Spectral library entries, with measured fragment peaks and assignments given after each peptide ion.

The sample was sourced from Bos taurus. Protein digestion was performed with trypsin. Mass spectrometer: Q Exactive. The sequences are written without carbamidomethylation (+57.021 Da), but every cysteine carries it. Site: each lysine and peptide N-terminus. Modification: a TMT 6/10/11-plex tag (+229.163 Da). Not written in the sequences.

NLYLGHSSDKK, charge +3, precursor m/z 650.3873
100.112 → 46
110.071 → 89 "Imm-H"
116.016 → 7
133.043 → 35
133.060 → 7
136.076 → 17 "Imm-Y"
155.126 → 5
157.132 → 9
158.093 → 7
158.138 → 13
173.149 → 6
175.119 → 47
175.156 → 9
176.160 → 12
178.064 → 8
188.160 → 13
199.071 → 6
230.170 → 100 "tag ion"
244.094 → 6
248.180 → 10
263.071 → 6
290.146 → 41
316.218 → 8 "a1"
320.092 → 10
344.213 → 34 "b1"
347.102 → 5
359.213 → 7
361.184 → 5
367.271 → 39 "y2^2"
376.276 → 57 "y1"
379.160 → 8
380.163 → 10
380.662 → 12
387.098 → 5
413.191 → 5
429.303 → 11 "a2"
452.226 → 7
457.298 → 27 "b2"
460.261 → 16
461.231 → 7
462.704 → 6
471.709 → 9
479.181 → 16
479.682 → 17
480.183 → 21
481.187 → 31
487.307 → 12
496.750 → 5
505.319 → 42
511.817 → 12 "y5^2"
523.735 → 7
532.741 → 12
536.728 → 5
537.224 → 6
537.729 → 8
576.408 → 13
580.345 → 7 "y6^2"
592.367 → 5 "a3"
608.858 → 16 "y7^2"
620.360 → 25 "b3"
623.326 → 18
636.242 → 14
640.786 → 7
644.382 → 12 "parent-H2O^3"
644.716 → 17 "parent-NH3^3"
652.260 → 5
665.340 → 28
665.906 → 7
680.343 → 13
697.376 → 5
733.424 → 11
733.540 → 7 "y2"
746.929 → 9 "y9^2"
765.281 → 19
790.468 → 18 "b5"
795.372 → 60
803.471 → 6 "y10^2"
825.380 → 21
860.492 → 9
865.497 → 5
878.367 → 14
887.503 → 8
888.000 → 11
896.024 → 5
896.513 → 64
935.596 → 6 "y4"
940.406 → 12
942.409 → 9
991.445 → 7
1022.633 → 7 "y5"
1059.582 → 9
1064.478 → 8
1128.468 → 7
1142.576 → 6
1143.599 → 7
1163.500 → 9
1216.638 → 12
1217.659 → 5
1634.883 → 9
1635.865 → 8
Est. probability: 99%

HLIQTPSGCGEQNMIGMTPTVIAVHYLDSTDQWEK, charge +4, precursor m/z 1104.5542
101.071 → 20 "Imm-Q"
110.071 → 34 "Imm-H"
120.081 → 24
136.076 → 42 "Imm-Y"
138.055 → 73
144.065 → 10
159.092 → 22 "Imm-W"
168.065 → 39
171.112 → 10 "int(IG)"
175.119 → 9
175.156 → 9
181.097 → 9
186.076 → 24
197.044 → 10
204.087 → 71
224.103 → 8 "int(PSG-H2O)"
230.149 → 10
230.170 → 100 "tag ion"
242.113 → 9 "int(PSG)"
243.109 → 20 "int(QN)"
248.181 → 55
274.091 → 21
280.166 → 12 "int(PTV-H2O)"
290.117 → 11 "int(GMT)"
292.130 → 12
298.175 → 19 "int(PTV)"
339.235 → 9 "a1"
366.138 → 18
367.230 → 38 "b1"
374.146 → 14 "int(QNM)"
376.276 → 81 "y1"
452.321 → 8 "a2"
473.327 → 46
480.312 → 54 "b2"
482.297 → 15 "int(PTVIA)"
505.318 → 18 "y2"
508.259 → 18
529.352 → 10
536.297 → 8
584.315 → 21
586.328 → 26
588.209 → 9 "int(PSGCGE)"
593.397 → 53 "b3"
628.880 → 24
691.385 → 18 "y3"
700.338 → 9
705.349 → 21 "b11^2"
716.261 → 11
721.458 → 64 "b4"
768.395 → 9
769.392 → 27 "b12^2"
794.508 → 9 "a5"
804.479 → 22 "b5-H2O"
812.427 → 8
814.455 → 13
817.885 → 10 "b13-NH3^2"
819.457 → 31 "y4"
822.507 → 78 "b5"
825.899 → 24 "y11^2"
826.402 → 50 "b13^2"
860.510 → 11
890.236 → 8
891.919 → 38 "b14^2"
892.403 → 27
911.427 → 10
934.467 → 12 "y5"
971.978 → 8
972.480 → 11
985.425 → 8
1006.580 → 9 "b7"
1010.045 → 12
1021.518 → 16
1061.286 → 9
1063.586 → 18
1067.230 → 10
1072.565 → 9
1093.228 → 9
1098.950 → 9
1101.054 → 11
1109.626 → 12
1116.073 → 23 "y17^2"
1116.592 → 29
1122.567 → 28 "y7"
1128.695 → 10
1166.595 → 15 "y18^2"
1178.587 → 8
1237.573 → 22 "y8"
1252.610 → 8
1260.638 → 42 "y20^2"
1317.187 → 30 "y21^2"
1317.671 → 26
1350.661 → 21 "y9"
1382.673 → 10 "y22^2"
1409.679 → 23 "b11"
1440.222 → 14
1513.718 → 29 "y10"
1650.803 → 33 "y11"
1652.787 → 16
1820.892 → 11 "y13"
4286.436 → 10
Est. probability: 99%

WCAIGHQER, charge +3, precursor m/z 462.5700
101.071 → 3 "Imm-Q"
110.071 → 82 "Imm-H"
112.087 → 6 "Imm-R-NH3"
113.071 → 2
115.086 → 4
116.016 → 6
116.070 → 6
122.071 → 3
133.043 → 3 "Imm-C(cam)"
150.066 → 4
154.066 → 2
155.093 → 4
157.133 → 3
158.092 → 12 "y1-NH3"
159.093 → 4 "Imm-W"
167.055 → 2
167.093 → 17 "int(GH-CO)"
173.150 → 4
175.119 → 48 "y1"
175.156 → 3
176.160 → 3
178.061 → 8
186.037 → 5
187.086 → 2
195.088 → 34 "int(GH)"
204.081 → 3
220.628 → 2
229.143 → 12
230.170 → 20 "tag ion"
236.614 → 3
241.081 → 2
244.626 → 2
245.075 → 8
245.128 → 52
246.127 → 2
247.197 → 3
249.098 → 3
257.125 → 2
258.107 → 4 "int(QE)"
266.126 → 8 "int(HQ)"
267.625 → 9
269.124 → 3
274.145 → 2
274.646 → 46
278.659 → 8
285.143 → 34 "y4^2"
288.644 → 11
296.135 → 6
304.162 → 14 "y2"
304.217 → 11
305.136 → 5
306.120 → 2
308.171 → 2 "int(IGH)"
313.654 → 18 "y5^2"
323.146 → 13 "int(GHQ)"
354.177 → 3
356.212 → 6
359.029 → 6
370.195 → 2 "y6^2"
377.158 → 3 "int(HQE-H2O)"
380.156 → 3
388.255 → 8 "a1"
395.169 → 2 "int(HQE)"
397.184 → 9
398.169 → 4
414.210 → 7 "y3-H2O"
415.194 → 11 "y3-NH3"
416.249 → 21 "b1"
432.220 → 44 "y3"
433.278 → 5
436.228 → 2 "int(IGHQ)"
447.224 → 8
452.188 → 4 "int(GHQE)"
456.897 → 2 "parent-NH3^3"
469.218 → 2
485.271 → 34
531.247 → 3
534.242 → 3
548.287 → 15 "a2"
552.252 → 5 "y4-NH3"
556.309 → 7
569.279 → 26 "y4"
575.283 → 4
576.281 → 79 "b2"
591.262 → 3
592.253 → 2
609.277 → 8 "y5-NH3"
610.273 → 3
619.225 → 2
619.322 → 26 "a3"
626.301 → 100 "y5"
646.312 → 3
647.317 → 68 "b3"
722.356 → 2 "y6-NH3"
732.411 → 4 "a4"
739.386 → 15 "y6"
760.401 → 10 "b4"
810.424 → 5 "y7"
817.422 → 15 "b5"
970.451 → 6 "y8"
Est. probability: 99%